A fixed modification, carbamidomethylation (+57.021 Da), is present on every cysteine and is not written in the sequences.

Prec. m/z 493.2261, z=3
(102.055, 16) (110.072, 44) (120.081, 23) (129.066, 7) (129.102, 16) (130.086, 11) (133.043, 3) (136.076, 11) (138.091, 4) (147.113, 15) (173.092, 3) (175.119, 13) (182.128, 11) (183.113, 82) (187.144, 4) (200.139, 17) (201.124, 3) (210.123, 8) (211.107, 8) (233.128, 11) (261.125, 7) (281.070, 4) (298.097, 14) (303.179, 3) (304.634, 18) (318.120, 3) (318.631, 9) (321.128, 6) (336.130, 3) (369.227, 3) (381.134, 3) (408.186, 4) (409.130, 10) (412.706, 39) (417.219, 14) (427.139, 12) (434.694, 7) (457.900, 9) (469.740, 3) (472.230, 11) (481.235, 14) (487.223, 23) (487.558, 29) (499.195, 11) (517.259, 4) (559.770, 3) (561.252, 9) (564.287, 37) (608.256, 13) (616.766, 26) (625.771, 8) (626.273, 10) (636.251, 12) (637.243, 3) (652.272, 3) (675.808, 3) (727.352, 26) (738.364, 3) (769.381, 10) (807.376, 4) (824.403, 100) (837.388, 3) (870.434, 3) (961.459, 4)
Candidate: QVECHPYFNQR [99%]
Molecular formula: C64H92N20O19S | Calculated monoisotopic mass: 1476.6568 Da | Precursor mass error: -0.2 ppm | Share of listed intensity explained: 68% | Bonds covered: 9 of 10 | Observed mass: 1476.656 Da | Order not shown by the fragments: Q1-V2
Matched peaks:
| m/z | ion |
|---|---|
| 175.119 | y1+ |
| 303.179 | y2+ |
| 417.219 | y3+ |
| 564.287 | y4+ |
| 727.352 | y5+ |
| 824.403 | y6+ |
| 412.706 | y6++ |
| 961.459 | y7+ |
| 481.235 | y7++ |
| 561.252 | y8++ |
| 625.771 | y9++ |
| 652.272 | b10++ |
| 807.376 | y6-NH3+ |
| 616.766 | y9-H2O++ |
| 210.123 | b2-H2O+ |
| 211.107 | b2-NH3+ |
| 499.195 | b4-H2O+ |
| 636.251 | b5-H2O+ |
| 637.243 | b5-NH3+ |
| 318.631 | b5-H2O++ |
| 200.139 | a2+ |
| 487.223 | p-H2O+++ |
| 233.128 | internal PY-CO |
| 261.125 | internal PY |
| 298.097 | internal CH |
| 409.130 | internal ECH-H2O |
| 427.139 | internal ECH |
| 102.055 | immonium E |
| 110.072 | immonium H |
| 120.081 | immonium F |
| 133.043 | immonium C(cam) |
| 136.076 | immonium Y |
| 487.558 | p-H2O+++ iso1 |
| 626.273 | y9++ iso1 |

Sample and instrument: Biological source: Homo sapiens. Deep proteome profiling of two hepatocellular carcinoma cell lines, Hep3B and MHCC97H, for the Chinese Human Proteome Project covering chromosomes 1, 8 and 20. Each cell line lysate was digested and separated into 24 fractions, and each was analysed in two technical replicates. The sample: run type: fraction series; strain: MHCC97H; material: cells; health: hepatocellular carcinoma; method: Q Exactive, data-dependent LC-MS/MS; fraction: fraction 1. Note that fragmentation was by HCD.